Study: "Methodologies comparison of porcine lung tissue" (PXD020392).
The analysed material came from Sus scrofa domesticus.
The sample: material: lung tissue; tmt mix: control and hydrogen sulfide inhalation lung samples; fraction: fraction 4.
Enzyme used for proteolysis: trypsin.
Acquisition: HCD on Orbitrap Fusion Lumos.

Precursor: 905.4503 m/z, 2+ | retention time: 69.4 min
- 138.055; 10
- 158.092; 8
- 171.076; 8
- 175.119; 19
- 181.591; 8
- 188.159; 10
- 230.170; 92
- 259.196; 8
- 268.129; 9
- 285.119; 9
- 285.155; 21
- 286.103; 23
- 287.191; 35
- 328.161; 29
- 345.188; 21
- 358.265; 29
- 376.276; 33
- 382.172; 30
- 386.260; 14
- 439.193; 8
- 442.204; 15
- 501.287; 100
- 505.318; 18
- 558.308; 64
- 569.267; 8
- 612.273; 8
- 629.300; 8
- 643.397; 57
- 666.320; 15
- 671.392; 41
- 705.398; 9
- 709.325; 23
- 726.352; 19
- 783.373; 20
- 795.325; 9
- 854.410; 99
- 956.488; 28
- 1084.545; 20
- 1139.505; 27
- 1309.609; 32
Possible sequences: {"(+229.16)-GVDGLP(+15.99)GDAGPP(+15.99)GNP(+15.99)GR": "leaning, 70%"}
Fragment annotation: [(158.092, "y1-NH3"), (171.076, "int(P(+15.99)G)"), (175.119, "y1"), (230.170, "tag ion"), (259.196, "a1"), (268.129, "int(GPP(+15.99))"), (285.119, "int(P(+15.99)GN)"), (286.103, "int(P(+15.99)GD)"), (287.191, "b1"), (328.161, "y3-NH3"), (345.188, "y3"), (358.265, "a2"), (382.172, "int(PP(+15.99)GN)"), (386.260, "b2"), (442.204, "y4-NH3"), (501.287, "b3"), (558.308, "b4"), (612.273, "y6-NH3"), (629.300, "y6"), (643.397, "a5"), (671.392, "b5"), (709.325, "y7-NH3"), (726.352, "y7"), (783.373, "y8"), (854.410, "y9"), (956.488, "b8"), (1084.545, "b10"), (1139.505, "y12"), (1309.609, "y14")]